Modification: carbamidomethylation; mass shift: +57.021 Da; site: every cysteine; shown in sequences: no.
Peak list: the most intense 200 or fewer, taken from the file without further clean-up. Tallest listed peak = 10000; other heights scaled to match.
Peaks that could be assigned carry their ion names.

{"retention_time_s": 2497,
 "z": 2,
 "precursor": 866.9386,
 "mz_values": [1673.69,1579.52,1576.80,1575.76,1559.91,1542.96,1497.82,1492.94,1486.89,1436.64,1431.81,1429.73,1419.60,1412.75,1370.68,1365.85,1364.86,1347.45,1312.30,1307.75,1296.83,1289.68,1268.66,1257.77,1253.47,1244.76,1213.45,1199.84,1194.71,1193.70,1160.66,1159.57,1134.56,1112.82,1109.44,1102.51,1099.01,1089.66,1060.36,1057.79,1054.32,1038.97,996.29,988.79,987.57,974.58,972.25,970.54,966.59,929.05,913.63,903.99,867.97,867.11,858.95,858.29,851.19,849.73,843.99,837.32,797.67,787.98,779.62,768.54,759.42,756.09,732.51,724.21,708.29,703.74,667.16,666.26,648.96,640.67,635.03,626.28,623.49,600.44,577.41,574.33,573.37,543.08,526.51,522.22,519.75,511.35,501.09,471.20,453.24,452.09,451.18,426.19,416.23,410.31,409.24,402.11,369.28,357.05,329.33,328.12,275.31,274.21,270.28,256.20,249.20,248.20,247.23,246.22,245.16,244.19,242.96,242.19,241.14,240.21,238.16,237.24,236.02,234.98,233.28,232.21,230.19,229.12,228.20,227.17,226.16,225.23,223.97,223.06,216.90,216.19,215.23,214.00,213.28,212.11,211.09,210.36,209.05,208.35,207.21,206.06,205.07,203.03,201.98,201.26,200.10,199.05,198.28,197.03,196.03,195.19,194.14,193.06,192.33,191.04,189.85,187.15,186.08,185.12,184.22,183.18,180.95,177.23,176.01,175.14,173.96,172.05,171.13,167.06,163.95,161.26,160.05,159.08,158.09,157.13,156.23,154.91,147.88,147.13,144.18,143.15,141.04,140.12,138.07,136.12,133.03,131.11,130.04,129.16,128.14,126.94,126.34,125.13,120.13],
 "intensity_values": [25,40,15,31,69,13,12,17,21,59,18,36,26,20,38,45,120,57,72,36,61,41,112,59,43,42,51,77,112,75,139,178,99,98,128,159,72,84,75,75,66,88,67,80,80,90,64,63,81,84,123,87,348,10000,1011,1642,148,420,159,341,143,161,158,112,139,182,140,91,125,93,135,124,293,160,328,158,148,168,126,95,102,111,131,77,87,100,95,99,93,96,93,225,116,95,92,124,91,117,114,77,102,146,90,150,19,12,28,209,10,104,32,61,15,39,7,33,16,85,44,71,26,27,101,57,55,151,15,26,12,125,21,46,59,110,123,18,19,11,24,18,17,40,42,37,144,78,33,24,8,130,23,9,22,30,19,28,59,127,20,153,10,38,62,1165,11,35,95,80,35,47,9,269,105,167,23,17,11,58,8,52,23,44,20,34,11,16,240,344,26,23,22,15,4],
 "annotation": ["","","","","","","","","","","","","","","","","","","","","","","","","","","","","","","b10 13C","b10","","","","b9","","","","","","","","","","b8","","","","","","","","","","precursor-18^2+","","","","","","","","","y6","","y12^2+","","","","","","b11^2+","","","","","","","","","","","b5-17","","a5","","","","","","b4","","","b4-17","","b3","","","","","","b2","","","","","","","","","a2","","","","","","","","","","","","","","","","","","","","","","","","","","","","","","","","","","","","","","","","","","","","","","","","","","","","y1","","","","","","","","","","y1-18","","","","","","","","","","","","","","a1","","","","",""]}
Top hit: RLVGLFCQQGHFDR
Conf.: confident
Monoisotopic mass: 1731.8627 Da
Error: -0.1 ppm
Intensity explained: 18%
Backbone bonds with an ion: 8 of 13
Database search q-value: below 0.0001
Protein match: Propionyl-CoA carboxylase beta chain (MSMEG_4329, A0R0B6)
Position in protein: 207-220
Neutral mass: 1731.863 Da
Residues whose order the peaks leave open: R1-L2, L5-Q8, F12-D13

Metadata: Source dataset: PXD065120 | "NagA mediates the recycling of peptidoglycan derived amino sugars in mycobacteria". Organism: Mycolicibacterium smegmatis. Recorded for this sample: material: whole cells; medium: Middlebrook 7H9; time: mid-exponential phase (OD600 0.8); genotype: wild type. Protease for the digest: trypsin. Instrument for these spectra: Orbitrap Fusion. Fragment m/z values are accurate only to about 0.5.